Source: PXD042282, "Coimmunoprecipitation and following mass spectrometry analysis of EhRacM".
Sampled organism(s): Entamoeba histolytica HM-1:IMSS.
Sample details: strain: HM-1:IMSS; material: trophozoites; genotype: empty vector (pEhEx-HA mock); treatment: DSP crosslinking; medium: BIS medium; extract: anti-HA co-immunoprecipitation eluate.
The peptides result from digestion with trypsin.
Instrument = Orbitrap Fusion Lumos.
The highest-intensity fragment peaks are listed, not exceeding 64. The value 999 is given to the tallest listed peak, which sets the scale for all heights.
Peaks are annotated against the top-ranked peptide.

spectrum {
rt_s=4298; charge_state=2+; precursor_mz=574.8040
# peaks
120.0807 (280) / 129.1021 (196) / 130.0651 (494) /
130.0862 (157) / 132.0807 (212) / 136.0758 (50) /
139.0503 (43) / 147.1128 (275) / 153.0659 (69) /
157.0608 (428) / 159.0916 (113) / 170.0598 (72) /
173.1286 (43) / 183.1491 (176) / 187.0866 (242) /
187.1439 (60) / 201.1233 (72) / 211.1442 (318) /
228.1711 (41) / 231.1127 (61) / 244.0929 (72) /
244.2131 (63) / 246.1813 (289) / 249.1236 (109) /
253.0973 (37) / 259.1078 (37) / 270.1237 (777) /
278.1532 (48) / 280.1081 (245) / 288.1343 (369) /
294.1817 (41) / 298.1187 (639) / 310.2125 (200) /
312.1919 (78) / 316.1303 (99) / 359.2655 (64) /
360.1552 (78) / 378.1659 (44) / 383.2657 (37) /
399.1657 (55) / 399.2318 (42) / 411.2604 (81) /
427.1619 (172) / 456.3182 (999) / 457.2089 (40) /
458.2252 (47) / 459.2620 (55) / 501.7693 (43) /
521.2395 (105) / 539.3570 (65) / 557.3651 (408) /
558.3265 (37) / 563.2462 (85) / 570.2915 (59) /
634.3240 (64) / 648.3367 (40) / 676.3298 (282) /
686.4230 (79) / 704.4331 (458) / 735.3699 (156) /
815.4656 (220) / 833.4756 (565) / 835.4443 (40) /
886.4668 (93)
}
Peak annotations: y1 = 147.1128; y2 = 246.1813; y3 = 359.2655; y4 = 456.3182; y5 = 557.3651; y6 = 704.4331; y7 = 833.4756; b2 = 316.1303; y1-18 = 129.1021; y1-17 = 130.0862; y2-18 = 228.1711; y5-18 = 539.3570; y6-18 = 686.4230; y7-18 = 815.4656; y8-17^2+ = 501.7693; b2-18 = 298.1187; b3-18 = 427.1619; a2 = 288.1343; internal-PL-28 = 183.1491; internal-PL = 211.1442; internal-FT-18 = 231.1127; internal-FT = 249.1236; internal-TPL-18 = 294.1817; internal-PLV = 310.2125; internal-TPL = 312.1919; internal-EFT-18 = 360.1552; internal-EFT = 378.1659; internal-TPLV = 411.2604; internal-FTPL = 459.2620; Imm-F = 120.0807; Imm-W = 159.0916
Plausible peptides: {"EWEFTPLVK": "confident"}
Formula: C56H81N11O15; Monoisotopic mass: 1147.5914 Da; Intensity explained: 61%; Backbone bonds with an ion: 7 of 8; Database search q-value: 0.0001; From protein: H(+)-transporting two-sector ATPase (EHI_043010, A0A8U0WNY3); Position in protein: 126-134; Species: Entamoeba histolytica; Precursor neutral mass: 1147.593 Da; Residues the ladder does not order: E1-W2
Likely also present: KFGDDLPLVTINEMK (3+), giving y2 = 278.1532; y4 = 521.2395; b5 = 563.2462; y5 = 634.3240; b6 = 676.3298; y6 = 735.3699; b8 = 886.4668